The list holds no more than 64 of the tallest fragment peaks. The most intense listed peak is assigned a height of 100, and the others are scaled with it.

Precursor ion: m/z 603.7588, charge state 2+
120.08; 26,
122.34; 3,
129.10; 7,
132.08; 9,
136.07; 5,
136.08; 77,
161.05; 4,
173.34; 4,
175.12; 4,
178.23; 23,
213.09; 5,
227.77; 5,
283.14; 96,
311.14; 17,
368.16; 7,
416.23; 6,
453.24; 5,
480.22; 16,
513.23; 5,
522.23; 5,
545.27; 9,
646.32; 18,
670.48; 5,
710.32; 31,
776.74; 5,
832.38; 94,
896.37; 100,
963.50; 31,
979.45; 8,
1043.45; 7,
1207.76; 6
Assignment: YFGETEGTM(ox)R
Certainty: 99%
Mods: oxidation on M9 | Chemical formula: C51H75N13O19S | Monoisotopic mass: 1205.5023 Da | Precursor error: +0.6 ppm | Matched intensity: 82% | Bond coverage: 6 of 9 | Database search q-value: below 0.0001 | Precursor neutral mass: 1205.503 Da | Stretches of unproven order: T5-E6, G7-M9
Assigned peaks: 120.08 = imm F; 136.08 = imm Y; 175.12 = y1; 283.14 = a2; 311.14 = b2; 368.16 = b3; 416.23 = y4-CH4SO; 480.22 = y4; 513.23 = y9-H2O++; 522.23 = y9++; 545.27 = y5-CH4SO; 646.32 = y6-CH4SO; 710.32 = y6; 832.38 = y8-CH4SO; 896.37 = y8; 979.45 = y9-CH4SO; 1043.45 = y9

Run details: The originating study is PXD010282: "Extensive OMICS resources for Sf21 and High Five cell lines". Species listed for the study: Spodoptera frugiperda and Trichoplusia ni. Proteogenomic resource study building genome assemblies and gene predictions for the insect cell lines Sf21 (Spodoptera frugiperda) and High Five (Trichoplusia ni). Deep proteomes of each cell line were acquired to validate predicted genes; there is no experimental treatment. Sample details: strain: High Five; material: cells; extract: tryptic peptides, high pH reversed-phase prefractionated; method: MaxQuant Andromeda peak list, HCD FTMS. Digestion protease: trypsin. Peaks come from MaxQuant's processed lists, in which most multiply charged fragments are given as 1+.